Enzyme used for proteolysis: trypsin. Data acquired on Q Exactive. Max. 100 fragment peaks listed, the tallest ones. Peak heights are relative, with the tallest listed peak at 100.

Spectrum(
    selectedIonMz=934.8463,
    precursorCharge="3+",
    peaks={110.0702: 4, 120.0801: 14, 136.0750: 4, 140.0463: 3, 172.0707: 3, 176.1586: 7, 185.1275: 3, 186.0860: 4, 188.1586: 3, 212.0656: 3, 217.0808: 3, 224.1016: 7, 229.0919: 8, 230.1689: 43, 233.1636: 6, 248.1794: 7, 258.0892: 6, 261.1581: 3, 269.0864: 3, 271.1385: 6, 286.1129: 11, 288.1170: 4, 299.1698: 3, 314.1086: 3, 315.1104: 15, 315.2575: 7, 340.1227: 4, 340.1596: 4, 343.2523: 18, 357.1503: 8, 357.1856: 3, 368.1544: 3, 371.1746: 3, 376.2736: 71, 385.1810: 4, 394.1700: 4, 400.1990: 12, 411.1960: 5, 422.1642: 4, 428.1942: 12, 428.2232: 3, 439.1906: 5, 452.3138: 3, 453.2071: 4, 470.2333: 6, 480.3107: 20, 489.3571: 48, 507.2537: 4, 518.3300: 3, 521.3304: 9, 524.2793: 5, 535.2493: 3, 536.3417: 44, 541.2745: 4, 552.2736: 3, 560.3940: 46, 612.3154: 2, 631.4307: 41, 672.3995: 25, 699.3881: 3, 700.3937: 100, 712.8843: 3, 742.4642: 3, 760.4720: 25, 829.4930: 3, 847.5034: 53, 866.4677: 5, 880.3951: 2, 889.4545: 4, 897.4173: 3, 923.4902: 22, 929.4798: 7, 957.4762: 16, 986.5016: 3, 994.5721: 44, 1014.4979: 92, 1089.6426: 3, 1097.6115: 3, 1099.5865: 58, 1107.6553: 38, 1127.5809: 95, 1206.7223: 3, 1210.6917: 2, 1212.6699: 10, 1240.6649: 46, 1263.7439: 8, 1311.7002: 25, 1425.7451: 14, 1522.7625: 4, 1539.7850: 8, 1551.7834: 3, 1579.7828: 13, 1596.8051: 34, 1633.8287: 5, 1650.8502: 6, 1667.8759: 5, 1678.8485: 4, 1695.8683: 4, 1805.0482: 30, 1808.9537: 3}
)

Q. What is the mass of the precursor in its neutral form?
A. The calculation (m/z − 1.00728) × 3 returns 2801.517 Da.

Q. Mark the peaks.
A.
mz,ion
376.2736,y1
489.3571,y2
560.3940,y3
631.4307,y4
760.4720,y5
847.5034,y6
994.5721,y7
1107.6553,y8
1206.7223,y9
1263.7439,y10
343.2523,b1
480.3107,b2
700.3937,b4
957.4762,b6
1014.4979,b7
1127.5809,b8
1240.6649,b9
1311.7002,b10
1425.7451,b11
1539.7850,b12
1596.8051,b13
1695.8683,b14
1808.9537,b15
742.4642,y5-H2O
829.4930,y6-H2O
1089.6426,y8-H2O
470.2333,b6-H2O 2+
1522.7625,b12-NH3
1579.7828,b13-NH3
1678.8485,b14-NH3
315.2575,a1
452.3138,a2
672.3995,a4
929.4798,a6
986.5016,a7
1099.5865,a8
1212.6699,a9
1667.8759,a14
172.0707,internal-NG
185.1275,internal-IA
186.0860,internal-AN
217.0808,internal-SE
229.0919,internal-NN
233.1636,internal-LF-CO
258.0892,internal-PC[Carbamidomethyl]
261.1581,internal-LF
271.1385,internal-NGV
286.1129,internal-NNG
288.1170,internal-SEA
299.1698,internal-IAN
315.1104,internal-PC[Carbamidomethyl]G
357.1503,internal-ANNG
385.1810,internal-NNGV
428.1942,internal-PC[Carbamidomethyl]GI
541.2745,internal-PC[Carbamidomethyl]GII
612.3154,internal-PC[Carbamidomethyl]GIIA
110.0702,Imm-H
120.0801,Imm-F
136.0750,Imm-Y
230.1689,cleaved tag

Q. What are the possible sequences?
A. [TMT6plex]-IHGYPC[Carbamidomethyl]GIIANNGVLFSEAALK[TMT6plex] - very high, 99%